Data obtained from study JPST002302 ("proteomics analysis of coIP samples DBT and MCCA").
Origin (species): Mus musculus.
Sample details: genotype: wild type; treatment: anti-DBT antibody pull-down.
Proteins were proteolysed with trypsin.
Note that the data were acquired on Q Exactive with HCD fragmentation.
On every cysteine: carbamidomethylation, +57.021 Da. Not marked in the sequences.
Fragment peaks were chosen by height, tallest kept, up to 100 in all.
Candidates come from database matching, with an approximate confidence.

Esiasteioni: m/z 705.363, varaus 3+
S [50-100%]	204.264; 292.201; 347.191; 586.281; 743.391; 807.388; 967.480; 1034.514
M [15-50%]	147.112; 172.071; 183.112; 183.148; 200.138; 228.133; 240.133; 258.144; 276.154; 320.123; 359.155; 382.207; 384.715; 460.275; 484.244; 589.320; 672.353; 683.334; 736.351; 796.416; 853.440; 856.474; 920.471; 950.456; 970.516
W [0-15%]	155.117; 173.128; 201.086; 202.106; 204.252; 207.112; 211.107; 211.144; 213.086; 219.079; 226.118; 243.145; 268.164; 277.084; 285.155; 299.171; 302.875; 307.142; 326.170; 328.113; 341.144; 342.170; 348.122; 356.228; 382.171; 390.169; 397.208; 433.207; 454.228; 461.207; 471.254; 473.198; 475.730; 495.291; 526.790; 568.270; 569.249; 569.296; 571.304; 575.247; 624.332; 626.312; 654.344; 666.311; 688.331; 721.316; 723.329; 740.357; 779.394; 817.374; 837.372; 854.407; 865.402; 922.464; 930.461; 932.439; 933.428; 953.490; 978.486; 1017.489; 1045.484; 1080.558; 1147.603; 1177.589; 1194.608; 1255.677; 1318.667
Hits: {"LNKDDPIGNINLAM[+15.9949]EIAEK": "very high"}
Modified residues: oxidation on M14
Molecular formula: C90H152N24O32S
Share of listed intensity explained: 73%
Bond coverage: 17 of 18
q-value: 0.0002
Source protein: Alpha-actinin-2 (Actn2, Q9JI91)
Location: 203-221
Observed mass: 2113.067 Da
What each peak is: 147.112 y1 | 172.071 internal GN | 183.148 internal PI-28 | 200.138 a2 | 201.086 internal AE | 211.107 b2-17 | 211.144 internal PI | 213.086 internal DP | 219.079 internal AM[+15.9949] | 228.133 b2 | 243.145 internal NK | 258.144 y2-18 | 268.164 internal PIG | 276.154 y2 | 277.084 internal M[+15.9949]E | 285.155 internal IGN | 299.171 internal NLA | 326.170 internal DPI | 328.113 internal DDP | 342.170 b6^2 | 347.191 y3 | 348.122 internal AM[+15.9949]E | 356.228 b3 | 359.155 internal KDD | 382.207 internal PIGN | 390.169 internal M[+15.9949]EI | 454.228 b4-17 | 460.275 y4 | 461.207 internal LAM[+15.9949]E | 471.254 b4 | 473.198 internal NKDD | 475.730 b9-17^2 | 484.244 b9^2 | 495.291 internal PIGNI | 568.270 b5-18 | 569.249 b5-17 | 571.304 y5-18 | 586.281 b5 | 589.320 y5 | 654.344 b12^2 | 666.311 b6-17 | 672.353 y6-64 | 683.334 b6 | 736.351 y6 | 743.391 y7-64 | 779.394 b7-17 | 796.416 b7 | 807.388 y7 | 853.440 b8 | 856.474 y8-64 | 920.471 y8 | 950.456 b9-17 | 967.480 b9 | 970.516 y9-64 | 1017.489 y9-17 | 1034.514 y9 | 1080.558 b10 | 1147.603 y10 | 1177.589 b11-17 | 1194.608 b11 | 1318.667 y12